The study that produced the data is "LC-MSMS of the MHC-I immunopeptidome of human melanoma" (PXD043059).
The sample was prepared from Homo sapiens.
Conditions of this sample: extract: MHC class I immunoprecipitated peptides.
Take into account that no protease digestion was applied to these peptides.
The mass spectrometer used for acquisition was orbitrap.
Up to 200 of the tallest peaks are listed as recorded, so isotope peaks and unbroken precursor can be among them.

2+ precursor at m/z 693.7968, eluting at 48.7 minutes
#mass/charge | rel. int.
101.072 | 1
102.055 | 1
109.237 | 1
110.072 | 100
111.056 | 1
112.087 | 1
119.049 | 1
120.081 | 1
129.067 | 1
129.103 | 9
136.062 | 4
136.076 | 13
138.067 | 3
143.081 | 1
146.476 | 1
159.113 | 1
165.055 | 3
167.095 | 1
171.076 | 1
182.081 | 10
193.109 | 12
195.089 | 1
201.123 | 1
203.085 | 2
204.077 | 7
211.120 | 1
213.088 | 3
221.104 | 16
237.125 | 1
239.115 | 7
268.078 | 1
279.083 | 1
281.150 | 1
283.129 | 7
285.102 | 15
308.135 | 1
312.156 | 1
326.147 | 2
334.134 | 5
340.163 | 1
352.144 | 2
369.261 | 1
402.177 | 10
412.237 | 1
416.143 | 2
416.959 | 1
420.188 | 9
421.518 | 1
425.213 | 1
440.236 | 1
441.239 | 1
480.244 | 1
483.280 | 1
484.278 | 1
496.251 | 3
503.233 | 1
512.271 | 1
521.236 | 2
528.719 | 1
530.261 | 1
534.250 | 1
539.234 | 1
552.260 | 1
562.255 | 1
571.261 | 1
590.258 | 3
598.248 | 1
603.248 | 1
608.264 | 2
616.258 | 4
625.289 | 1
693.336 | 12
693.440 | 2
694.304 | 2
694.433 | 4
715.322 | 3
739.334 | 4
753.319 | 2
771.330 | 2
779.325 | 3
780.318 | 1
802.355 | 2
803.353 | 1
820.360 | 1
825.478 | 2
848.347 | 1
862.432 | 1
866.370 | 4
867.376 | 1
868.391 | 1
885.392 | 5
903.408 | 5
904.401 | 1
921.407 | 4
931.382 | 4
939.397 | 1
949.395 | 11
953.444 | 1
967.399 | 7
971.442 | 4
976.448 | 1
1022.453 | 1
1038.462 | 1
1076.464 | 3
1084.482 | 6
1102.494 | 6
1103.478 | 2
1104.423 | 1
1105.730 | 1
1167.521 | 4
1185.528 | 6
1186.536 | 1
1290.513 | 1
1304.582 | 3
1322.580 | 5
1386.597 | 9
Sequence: HM[Oxidation]MSLYSTHTY
Assignment confidence: secure
Competing matches: none
Modifications: oxidation on M2 | Elemental formula: C60H87N15O19S2 | Precursor mass error: +3.3 ppm | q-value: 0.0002 | Organism: Homo sapiens
Explained peaks: 110.072 imm H, 136.076 imm Y, 182.081 y1, 201.123 SL internal, 211.120 TH-CO internal, 221.104 b2-CH4SO, 239.115 TH internal, 279.083 M[Oxidation]M internal, 283.129 y2, 285.102 b2, 308.135 STH-H2O internal, 326.147 STH internal, 340.163 THT internal, 352.144 b3-CH4SO, 402.177 y3-H2O, 416.143 b3, 420.188 y3, 503.233 y4-H2O, 521.236 y4, 552.260 b5-CH4SO, 590.258 y5-H2O, 598.248 b5-H2O, 603.248 b10++, 608.264 y5, 616.258 b5, 715.322 b6-CH4SO, 753.319 y6-H2O, 771.330 y6, 779.325 b6, 802.355 b7-CH4SO, 803.353 b7-CH4SO isotope, 848.347 b7-H2O, 866.370 b7, 867.376 b7 isotope, 903.408 b8-CH4SO, 949.395 b8-H2O, 953.444 y8-H2O, 967.399 b8, 971.442 y8, 1084.482 y9-H2O, 1102.494 y9, 1185.528 y10-CH4SO, 1186.536 y10-CH4SO isotope